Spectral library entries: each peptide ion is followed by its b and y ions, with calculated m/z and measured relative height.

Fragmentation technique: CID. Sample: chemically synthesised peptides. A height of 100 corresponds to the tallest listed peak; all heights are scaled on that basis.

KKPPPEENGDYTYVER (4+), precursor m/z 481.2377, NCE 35
152.584 | 1 = y2++
175.119 | 8 = y1
183.457 | 2 = b5+++
202.119 | 7 = y3++
226.155 | 3 = b4++
226.471 | 3 = b6+++
257.197 | 1 = b2
269.485 | 1 = b7+++
283.650 | 35 = y4++
304.162 | 28 = y2
307.499 | 2 = b8+++
326.507 | 1 = b9+++
334.174 | 27 = y5++
339.203 | 6 = b6++
354.250 | 4 = b3
364.849 | 3 = b10+++
403.230 | 96 = y3
415.706 | 3 = y6++
419.203 | 7 = b11+++
451.303 | 5 = b4
460.745 | 16 = b8++
489.256 | 6 = b9++
501.730 | 92 = y8++
540.263 | 22 = b14+++
546.770 | 61 = b10++
548.355 | 7 = b5
558.751 | 2 = y9++
566.293 | 100 = y4
583.277 | 5 = b15+++
623.273 | 5 = y10++
628.301 | 96 = b11++
667.341 | 16 = y5
677.398 | 16 = b6
678.825 | 51 = b12++
736.320 | 1 = y12++
760.357 | 29 = b13++
784.847 | 1 = y13++
806.441 | 1 = b7
809.891 | 1 = b14++
830.404 | 4 = y6
833.373 | 4 = y14++
874.412 | 1 = b15++
897.421 | 1 = y15++
920.484 | 1 = b8
945.431 | 1 = y7
1092.532 | 1 = b10

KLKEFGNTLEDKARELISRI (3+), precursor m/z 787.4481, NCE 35
242.186 | 2 = b2
250.166 | 1 = b4++
288.203 | 1 = y2
352.211 | 1 = b6++
370.281 | 6 = b3
375.235 | 2 = y3
409.232 | 2 = b7++
479.296 | 3 = y8++
488.319 | 4 = y4
499.324 | 6 = b4
516.298 | 2 = b9++
543.343 | 30 = y9++
600.857 | 18 = y10++
601.403 | 19 = y5
638.333 | 4 = b11++
646.392 | 10 = b5
665.378 | 9 = y11++
702.380 | 12 = b12++
703.414 | 11 = b6
721.920 | 42 = y12++
730.446 | 15 = y6
772.444 | 51 = y13++
815.949 | 1 = b14++
817.457 | 3 = b7
857.976 | 54 = y15++
886.547 | 4 = y7
918.504 | 3 = b8
931.510 | 83 = y16++
937.013 | 4 = b16++
957.584 | 2 = y8
993.555 | 8 = b17++
996.031 | 100 = y17++
1031.588 | 3 = b9
1085.679 | 5 = y9
1116.621 | 33 = y19++
1160.631 | 6 = b10
1200.706 | 2 = y10
1275.658 | 8 = b11
1329.749 | 3 = y11
1403.753 | 1 = b12

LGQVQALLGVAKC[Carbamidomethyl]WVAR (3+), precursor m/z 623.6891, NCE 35
175.119 | 1 = y1
246.156 | 1 = y2
266.156 | 1 = y4++
299.171 | 15 = b3
345.224 | 1 = y3
398.240 | 9 = b4
410.218 | 5 = y6++
445.737 | 5 = y7++
495.271 | 4 = y8++
526.298 | 4 = b5
531.304 | 4 = y4
580.324 | 19 = y10++
597.336 | 3 = b6
636.866 | 7 = y11++
669.882 | 1 = b13++
672.384 | 44 = y12++
691.334 | 6 = y5
710.420 | 2 = b7
736.414 | 95 = y13++
762.921 | 1 = b14++
785.948 | 100 = y14++
812.456 | 2 = b15++
819.429 | 3 = y6
823.504 | 3 = b8
847.974 | 1 = b16++
849.977 | 31 = y15++
878.488 | 58 = y16++
880.525 | 9 = b9
890.466 | 2 = y7
979.594 | 1 = b10
989.535 | 1 = y8
1046.556 | 2 = y9
1050.631 | 1 = b11
1159.641 | 1 = y10
1178.726 | 1 = b12
1272.724 | 1 = y11
1338.756 | 1 = b13
1343.762 | 1 = y12
1524.836 | 1 = b14

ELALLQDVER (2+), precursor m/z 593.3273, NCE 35
175.119 | 4 = y1
243.134 | 9 = b2
304.162 | 18 = y2
314.171 | 14 = b3
380.203 | 3 = y6++
403.230 | 11 = y3
427.255 | 16 = b4
436.745 | 14 = y7++
472.264 | 39 = y8++
518.257 | 38 = y4
540.339 | 30 = b5
646.315 | 95 = y5
668.398 | 9 = b6
759.400 | 100 = y6
783.425 | 7 = b7
872.484 | 25 = y7
882.493 | 4 = b8
943.521 | 26 = y8
1011.536 | 6 = b9
1056.605 | 1 = y9

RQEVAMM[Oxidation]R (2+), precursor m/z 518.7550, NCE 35
175.119 | 53 = y1
257.143 | 18 = b4++
285.167 | 9 = b2
312.154 | 14 = y5++
322.154 | 6 = y2
358.181 | 14 = b6++
414.210 | 88 = b3
431.699 | 100 = b7++
440.704 | 50 = y7++
453.195 | 44 = y3
513.278 | 30 = b4
524.232 | 13 = y4
584.315 | 26 = b5
623.300 | 59 = y5
715.356 | 35 = b6
752.343 | 22 = y6
862.391 | 58 = b7
880.402 | 56 = y7

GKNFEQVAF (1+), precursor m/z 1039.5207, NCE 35
447.235 | 3 = b4
464.250 | 1 = y4
576.278 | 13 = b5
593.293 | 1 = y5
704.336 | 15 = b6
740.361 | 4 = y6
803.405 | 90 = b7
854.404 | 1 = y7
874.442 | 100 = b8
982.499 | 1 = y8

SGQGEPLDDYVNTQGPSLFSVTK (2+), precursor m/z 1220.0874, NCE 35
347.229 | 1 = y3
434.261 | 9 = y4
459.183 | 6 = b5
556.236 | 1 = b6
581.329 | 13 = y5
582.817 | 1 = y11++
639.838 | 1 = y12++
669.320 | 6 = b7
689.372 | 1 = y13++
694.413 | 5 = y6
781.445 | 2 = y7
784.347 | 8 = b8
828.417 | 1 = y15++
878.498 | 31 = y8
885.931 | 1 = y16++
899.374 | 11 = b9
935.520 | 100 = y9
942.473 | 1 = y17++
1055.521 | 2 = y19++
1062.438 | 12 = b10
1063.578 | 26 = y10
1148.061 | 6 = y21++
1161.506 | 36 = b11
1164.626 | 38 = y11
1176.571 | 3 = y22++
1275.549 | 12 = b12
1278.669 | 89 = y12
1376.596 | 10 = b13
1377.737 | 39 = y13
1504.655 | 24 = b14
1540.801 | 29 = y14
1561.677 | 9 = b15
1655.828 | 28 = y15
1658.729 | 1 = b16
1745.761 | 2 = b17
1770.854 | 20 = y16
1858.845 | 6 = b18
1883.938 | 2 = y17
1980.991 | 45 = y18

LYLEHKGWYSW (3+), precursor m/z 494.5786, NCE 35
205.097 | 23 = y1
277.155 | 19 = b2
292.129 | 8 = y2
328.674 | 1 = b5++
390.239 | 2 = b3
392.721 | 1 = b6++
413.698 | 1 = y6++
421.232 | 1 = b7++
455.193 | 2 = y3
514.272 | 5 = b8++
519.281 | 2 = b4
546.749 | 3 = y8++
595.803 | 18 = b9++
603.291 | 63 = y9++
639.319 | 100 = b10++
656.340 | 2 = b5
684.822 | 51 = y10++
698.293 | 1 = y5
784.435 | 1 = b6
826.388 | 1 = y6
841.457 | 1 = b7
963.447 | 1 = y7
1027.536 | 1 = b8
1092.490 | 1 = y8
1190.599 | 1 = b9

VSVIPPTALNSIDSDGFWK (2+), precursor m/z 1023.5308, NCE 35
286.176 | 1 = b3
333.192 | 1 = y2
399.260 | 4 = b4
480.261 | 1 = y3
496.313 | 1 = b5
537.282 | 2 = y4
593.366 | 1 = b6
641.309 | 1 = y11++
652.309 | 1 = y5
694.413 | 1 = b7
727.352 | 1 = y13++
739.341 | 3 = y6
765.451 | 1 = b8
824.404 | 100 = y15++
854.368 | 2 = y7
878.535 | 1 = b9
880.946 | 7 = y16++
930.481 | 4 = y17++
967.452 | 2 = y8
992.578 | 5 = b10
1054.484 | 1 = y9
1079.609 | 1 = b11
1168.527 | 2 = y10
1192.694 | 1 = b12
1281.611 | 3 = y11
1307.721 | 1 = b13
1352.648 | 2 = y12
1394.753 | 1 = b14
1453.696 | 1 = y13
1509.780 | 1 = b15
1550.749 | 2 = y14
1566.801 | 1 = b16
1647.801 | 32 = y15
1713.869 | 1 = b17
1760.885 | 1 = y16
1859.954 | 1 = y17
1899.949 | 1 = b18

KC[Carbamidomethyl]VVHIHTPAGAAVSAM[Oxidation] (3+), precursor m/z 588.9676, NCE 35
166.053 | 2 = y1
237.090 | 7 = y2
244.138 | 1 = b4++
289.133 | 1 = b2
324.122 | 15 = y3
369.210 | 1 = b6++
388.201 | 1 = b3
423.191 | 4 = y4
437.739 | 2 = b7++
487.270 | 1 = b4
488.263 | 3 = b8++
494.228 | 3 = y5
514.745 | 3 = y11++
565.265 | 3 = y6
571.287 | 9 = y12++
572.308 | 4 = b10++
600.819 | 1 = b11++
622.286 | 1 = y7
624.329 | 1 = b5
636.338 | 8 = b12++
639.817 | 1 = y13++
671.856 | 22 = b13++
689.351 | 1 = y14++
693.324 | 1 = y8
721.390 | 100 = b14++
737.413 | 1 = b6
764.906 | 34 = b15++
790.376 | 3 = y9
800.425 | 100 = b16++
818.900 | 8 = y16++
874.472 | 1 = b7
891.424 | 1 = y10
975.519 | 1 = b8
1028.483 | 1 = y11
1200.631 | 1 = b11